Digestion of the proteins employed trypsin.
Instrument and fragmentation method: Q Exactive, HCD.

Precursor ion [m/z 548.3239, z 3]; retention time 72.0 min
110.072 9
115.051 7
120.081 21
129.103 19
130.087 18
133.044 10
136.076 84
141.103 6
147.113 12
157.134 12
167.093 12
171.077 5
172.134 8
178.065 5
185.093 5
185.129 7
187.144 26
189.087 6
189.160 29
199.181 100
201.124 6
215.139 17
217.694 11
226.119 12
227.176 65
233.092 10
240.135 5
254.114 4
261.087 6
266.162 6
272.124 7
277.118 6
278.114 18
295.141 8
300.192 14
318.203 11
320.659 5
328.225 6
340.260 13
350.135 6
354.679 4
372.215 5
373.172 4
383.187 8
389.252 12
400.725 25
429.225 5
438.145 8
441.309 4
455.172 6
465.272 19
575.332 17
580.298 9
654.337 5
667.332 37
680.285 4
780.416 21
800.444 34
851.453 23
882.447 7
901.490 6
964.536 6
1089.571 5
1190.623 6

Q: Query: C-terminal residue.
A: Lysine, written K.

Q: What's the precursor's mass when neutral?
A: (m/z − 1.00728) × 3 = 1641.950 Da.

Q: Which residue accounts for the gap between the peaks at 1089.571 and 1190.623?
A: The spacing of 101.052 matches threonine (T), whose residue mass is 101.048.

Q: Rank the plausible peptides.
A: LLLITSTTPQWK[+114.0429]K, probability 0.99

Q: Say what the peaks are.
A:
y1-H2O 129.103
y1-NH3 130.087
y1 147.113
a2 199.181
b2 227.176
internal LIT 328.225
b3 340.260
y2 389.252
y5^2+ 400.725
internal LLIT 441.309
y3 575.332
internal PQWK[+114.0429] 654.337
y5 800.444
y6 901.490
y8 1089.571
y9 1190.623

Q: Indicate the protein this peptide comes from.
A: Kelch repeat and BTB domain-containing protein 7 (KBTBD7, Q8WVZ9), residues 568 to 580.